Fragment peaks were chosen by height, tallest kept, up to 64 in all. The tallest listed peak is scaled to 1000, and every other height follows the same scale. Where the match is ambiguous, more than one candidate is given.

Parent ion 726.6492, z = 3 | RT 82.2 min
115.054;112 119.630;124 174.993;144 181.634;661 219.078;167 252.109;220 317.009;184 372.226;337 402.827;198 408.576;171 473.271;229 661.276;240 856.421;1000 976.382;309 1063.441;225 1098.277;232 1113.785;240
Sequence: NHDFFWESMQPGGGDTPQK
Est. probability: 90%
Elemental formula: C96H132N26O31S; Theoretical neutral mass: 2176.9273 Da; Share of listed intensity explained: 53%; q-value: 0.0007; Residues the ladder does not order: N1-H2, D3-F5, W6-E7, M9-Q10, P11-D15, P17-K19
Assigned peaks:
mz,ion
252.11,b2
372.23,y3
473.27,y4
661.28,b5
856.42,y9
976.38,b7
1063.44,b8

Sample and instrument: Sampled organism(s): Arabidopsis thaliana. Recorded for this sample: genotype: DCS2 overexpression (YFP tag); treatment: immunoprecipitation bait DCS2 (YFP tag). The protein sample was treated with trypsin for digestion. Instrument: Orbitrap Fusion, HCD.